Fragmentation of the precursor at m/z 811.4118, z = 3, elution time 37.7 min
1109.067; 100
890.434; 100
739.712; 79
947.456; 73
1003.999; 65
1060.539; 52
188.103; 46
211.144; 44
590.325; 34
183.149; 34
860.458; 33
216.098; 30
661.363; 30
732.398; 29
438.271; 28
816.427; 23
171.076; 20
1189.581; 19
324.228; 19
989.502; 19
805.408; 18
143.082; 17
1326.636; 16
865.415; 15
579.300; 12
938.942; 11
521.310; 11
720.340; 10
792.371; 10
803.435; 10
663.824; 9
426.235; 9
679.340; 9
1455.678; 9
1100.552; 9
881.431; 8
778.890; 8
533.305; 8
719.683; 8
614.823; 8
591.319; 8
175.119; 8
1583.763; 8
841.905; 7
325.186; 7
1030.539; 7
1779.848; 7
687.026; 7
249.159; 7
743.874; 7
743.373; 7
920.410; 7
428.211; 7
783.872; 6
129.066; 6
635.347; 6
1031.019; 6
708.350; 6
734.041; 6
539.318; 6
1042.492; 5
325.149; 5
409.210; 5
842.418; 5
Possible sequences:
#1 NTPLLNPVQEHEAEGAAAGGTSIR - 99%
Mods: none; Molecular formula: C102H166N32O37; Precursor mass error: +1.8 ppm; Intensity explained: 83%; Source protein: Proline-rich protein 5 (PRR5, P85299); Residues the ladder does not order: N1-T2, P3-L4, G20-I23
Fragment matches: y1 175.119 | y5 533.305 | y6 590.325 | y7 661.363 | y8 732.398 | y9 803.435 | y10 860.458 | y11 989.502 | y12 1060.539 | y13 1189.581 | y14 1326.636 | y14^2 663.824 | y15 1455.678 | y16^2 792.371 | y17^2 841.905 | y18 1779.848 | y18^2 890.434 | y19^2 947.456 | y20^2 1003.999 | y22^2 1109.067 | y22^3 739.712 | b2 216.098 | b4 426.235 | b5 539.318 | y18-H2O^2 881.431 | y19-NH3^2 938.942 | y22-NH3^2 1100.552 | b4-NH3 409.210 | b5-H2O 521.310 | b6-H2O 635.347 | a2 188.103 | parent-H2O^3 805.408 | GA internal 129.066 | AA internal 143.082 | PL-CO internal 183.149 | PL internal 211.144 | PLL internal 324.228 | LNP internal 325.186 | PLLN internal 438.271

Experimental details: The sample was prepared from Homo sapiens. The fragments were produced by HCD.